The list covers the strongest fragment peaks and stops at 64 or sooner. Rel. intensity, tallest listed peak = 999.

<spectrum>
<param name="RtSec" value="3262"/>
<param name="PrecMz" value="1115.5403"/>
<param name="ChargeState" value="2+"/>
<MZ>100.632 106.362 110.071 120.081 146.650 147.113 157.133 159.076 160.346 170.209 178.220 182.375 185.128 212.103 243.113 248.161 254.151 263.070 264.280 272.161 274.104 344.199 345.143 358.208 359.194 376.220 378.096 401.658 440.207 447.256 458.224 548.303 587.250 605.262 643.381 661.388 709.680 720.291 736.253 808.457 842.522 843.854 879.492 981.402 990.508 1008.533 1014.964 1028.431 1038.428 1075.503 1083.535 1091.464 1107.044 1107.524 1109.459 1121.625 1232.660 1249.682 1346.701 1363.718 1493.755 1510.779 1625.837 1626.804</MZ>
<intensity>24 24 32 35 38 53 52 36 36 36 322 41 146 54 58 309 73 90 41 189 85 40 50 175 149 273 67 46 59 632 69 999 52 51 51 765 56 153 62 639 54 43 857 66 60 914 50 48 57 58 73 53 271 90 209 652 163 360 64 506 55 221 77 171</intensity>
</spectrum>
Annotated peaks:
y1 +K: 147.11
y2 +T: 248.16
y3 +Q: 376.22
y4 +A: 447.26
y5 +T: 548.30
y6 +L: 661.39
y7 +F: 808.46
y8 +A: 879.49
y9 +E: 1008.53
y10 +L: 1121.63
y11 +Q: 1249.68
y12 +N: 1363.72
y13 +F: 1510.78
y14 +D: 1625.84
b2 +IA: 185.13
b3 +S: 272.16
b5 +AD: 458.22
b6 +M[Oxidation]: 605.26
b7 +D: 720.29
b9 +FN: 981.40
b10 +Q: 1109.46
y3-H2O: 358.21
y3-NH3: 359.19
y6-H2O: 643.38
y11-NH3: 1232.66
y12-NH3: 1346.70
y13-NH3: 1493.76
y18-NH3++: 1014.96
b3-H2O: 254.15
b6-H2O: 587.25
a2: 157.13
prec-CH4SO++: 1083.54
int(AS): 159.08
int(NQ): 243.11
int(DM[Oxidation]): 263.07
int(SAD): 274.10
int(ASAD): 345.14
int(DM[Oxidation]D): 378.10
immonium F: 120.08
Possible identities:
  IASADM[Oxidation]DFNQLEAFLTAQTK [high]
Modifications: oxidation on M6
Bond coverage: 17 of 19
Cleavage: one end was not made by the enzyme

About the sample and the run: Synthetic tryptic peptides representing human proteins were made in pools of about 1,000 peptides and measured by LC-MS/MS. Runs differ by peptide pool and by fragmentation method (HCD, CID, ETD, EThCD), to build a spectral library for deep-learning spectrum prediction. Sample details: run type: standard; material: synthetic tryptic peptide pool. MS/MS on Orbitrap Fusion ETD, fragmentation by HCD. Source: synthetic peptides.